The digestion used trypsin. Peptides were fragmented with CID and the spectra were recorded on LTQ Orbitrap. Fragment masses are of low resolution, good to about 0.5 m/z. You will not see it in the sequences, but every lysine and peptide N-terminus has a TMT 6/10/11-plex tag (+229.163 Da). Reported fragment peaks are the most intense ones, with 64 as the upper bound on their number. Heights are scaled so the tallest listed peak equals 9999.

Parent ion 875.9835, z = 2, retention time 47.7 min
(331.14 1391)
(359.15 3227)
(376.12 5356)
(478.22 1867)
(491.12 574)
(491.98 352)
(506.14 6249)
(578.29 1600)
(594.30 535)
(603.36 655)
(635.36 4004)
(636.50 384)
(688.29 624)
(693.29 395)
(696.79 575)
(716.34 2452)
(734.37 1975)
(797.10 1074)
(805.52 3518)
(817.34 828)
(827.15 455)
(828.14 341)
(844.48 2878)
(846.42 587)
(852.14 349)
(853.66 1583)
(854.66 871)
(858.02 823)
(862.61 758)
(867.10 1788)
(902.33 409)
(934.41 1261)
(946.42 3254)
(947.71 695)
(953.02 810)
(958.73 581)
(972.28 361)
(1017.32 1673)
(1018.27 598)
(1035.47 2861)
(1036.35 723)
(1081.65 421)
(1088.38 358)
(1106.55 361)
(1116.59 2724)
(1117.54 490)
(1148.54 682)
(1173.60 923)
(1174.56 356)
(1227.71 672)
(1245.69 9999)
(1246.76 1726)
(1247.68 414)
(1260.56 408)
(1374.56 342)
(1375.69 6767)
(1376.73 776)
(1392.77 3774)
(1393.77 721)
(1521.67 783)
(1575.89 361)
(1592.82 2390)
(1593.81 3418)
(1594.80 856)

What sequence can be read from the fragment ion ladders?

The uncharged mass of the precursor at m/z 875.9835 (2+) is 1749.952 Da.

y series, read from the C-terminus, beginning at water plus a proton (19.018):
y1 376.12: +357.10 = K(+229.16)
y2 491.12: +115.00 = D
y3 578.29: +87.17 = S
y4 635.36: +57.07 = G
y5 734.37: +99.01 = V
y6 805.52: +71.15 = A
y7 934.41: +128.89 = E
y8 1035.47: +101.06 = T
y9 1148.54: +113.07 = L/I
y10 1245.69: +97.15 = P
y11 1392.77: +147.08 = F
Final y -> MH+: 358.19 = E with the terminal +229.16

b series (read from the N-terminus; start 1.007, a proton):
b1 359.15: +358.14 = E with the terminal +229.16
b2 506.14: +146.99 = F
b3 603.36: +97.22 = P
b4 716.34: +112.98 = L/I
b5 817.34: +101.00 = T
b6 946.42: +129.08 = E
b8 1116.59: +170.17 = a gap, perhaps A + V, or G + L/I
b9 1173.60: +57.01 = G
b10 1260.56: +86.96 = S
b11 1375.69: +115.13 = D
What remains between the final b ion and the whole peptide (MH+, less water)? 357.26 = K(+229.16)

EFPITEAVGSDK is the matched peptide, and its calculated mass is 1749.955 Da. Telling L from I takes more than these masses.

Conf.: 0.99
Peak identities: 331.14 (a1); 359.15 (b1); 376.12 (y1); 478.22 (a2); 491.12 (y2); 506.14 (b2); 578.29 (y3); 603.36 (b3); 635.36 (y4); 636.50 (y4+i); 696.79 (y11^2); 716.34 (b4); 734.37 (y5); 805.52 (y6); 817.34 (b5); 867.10 (precursor-H2O^2); 934.41 (y7); 946.42 (b6); 1035.47 (y8); 1036.35 (y8+i); 1116.59 (b8); 1117.54 (b8+i); 1148.54 (y9); 1173.60 (b9); 1174.56 (b9+i); 1227.71 (y10-H2O); 1245.69 (y10); 1246.76 (y10+i); 1260.56 (b10); 1375.69 (b11); 1376.73 (b11+i); 1392.77 (y11); 1393.77 (y11+i)